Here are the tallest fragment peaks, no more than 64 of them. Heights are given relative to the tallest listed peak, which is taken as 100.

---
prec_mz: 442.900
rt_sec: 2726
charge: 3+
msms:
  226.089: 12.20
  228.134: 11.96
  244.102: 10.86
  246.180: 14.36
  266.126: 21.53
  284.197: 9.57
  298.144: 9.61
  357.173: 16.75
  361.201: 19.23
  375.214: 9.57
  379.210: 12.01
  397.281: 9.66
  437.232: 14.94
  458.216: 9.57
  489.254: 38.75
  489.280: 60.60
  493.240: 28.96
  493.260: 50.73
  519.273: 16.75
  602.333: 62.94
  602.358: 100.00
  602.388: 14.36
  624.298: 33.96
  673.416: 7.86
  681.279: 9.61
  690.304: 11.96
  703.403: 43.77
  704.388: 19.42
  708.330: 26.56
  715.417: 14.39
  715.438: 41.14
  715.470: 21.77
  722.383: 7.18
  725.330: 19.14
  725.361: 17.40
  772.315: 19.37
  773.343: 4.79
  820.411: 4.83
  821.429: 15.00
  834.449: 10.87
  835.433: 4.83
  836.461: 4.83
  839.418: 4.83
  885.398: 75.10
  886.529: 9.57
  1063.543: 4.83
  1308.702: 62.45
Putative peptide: HQLNMTINEVK
Probability: 99%
Runners-up: none found
Molecular formula: C56H95N17O18S | Calculated mass: 1325.6762 Da | Bonds covered: 6 of 10 | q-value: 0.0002 | Source protein: EF-hand domain-containing protein (D915_001187, A0A4E0RXB8) | Protein positions: 33-43 | Neutral mass: 1325.678 Da
Assignments:
* 246.180 = y(2)+
* 602.358 = y(5)+
* 703.403 = y(6)+
* 834.449 = y(7)+
* 266.126 = b(2)+
* 379.210 = b(3)+
* 493.260 = b(4)+
* 624.298 = b(5)+
* 725.330 = b(6)+
* 361.201 = b(3)-H2O+
* 708.330 = b(6)-NH3+
* 820.411 = b(7)-H2O+
* 437.232 = parent-NH3+++

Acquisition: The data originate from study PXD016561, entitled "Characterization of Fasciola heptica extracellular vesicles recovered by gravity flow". Sample from Fasciola hepatica. The sample: material: extracellular vesicles from excretory-secretory products; time: adult stage, 5 h culture; extract: gravity flow dialysis isolation. Digestion protease: trypsin.